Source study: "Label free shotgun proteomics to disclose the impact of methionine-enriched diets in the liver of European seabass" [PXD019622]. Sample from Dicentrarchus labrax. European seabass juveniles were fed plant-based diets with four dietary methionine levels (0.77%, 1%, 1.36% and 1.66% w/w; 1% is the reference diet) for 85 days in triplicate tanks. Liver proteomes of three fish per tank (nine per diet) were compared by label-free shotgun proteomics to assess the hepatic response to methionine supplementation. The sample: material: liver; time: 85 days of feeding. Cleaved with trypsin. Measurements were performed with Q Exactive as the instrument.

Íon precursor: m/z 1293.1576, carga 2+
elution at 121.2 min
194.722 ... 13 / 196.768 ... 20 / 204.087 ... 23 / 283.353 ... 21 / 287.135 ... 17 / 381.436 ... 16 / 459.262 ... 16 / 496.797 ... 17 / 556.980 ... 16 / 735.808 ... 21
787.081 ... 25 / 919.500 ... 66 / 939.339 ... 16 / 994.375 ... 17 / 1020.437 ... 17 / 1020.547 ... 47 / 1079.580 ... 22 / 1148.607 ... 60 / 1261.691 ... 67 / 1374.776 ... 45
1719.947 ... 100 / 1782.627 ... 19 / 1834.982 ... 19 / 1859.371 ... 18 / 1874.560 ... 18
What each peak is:
1719.947,y15
1261.691,y11
919.500,y8
1148.607,y10
1020.547,y9
1374.776,y12
287.135,TGQ internal
459.262,PTFL internal
Call: QYSTGQSNPTFLIQTPSNSFVLR [0.90]
Monoisotopic mass: 2584.2922 Da
Mass error: +3.3 ppm
Bond coverage: 6 of 22
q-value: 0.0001
Neutral mass: 2584.301 Da
Residues the ladder does not order: Q1-N8, P9-F11, P16-R23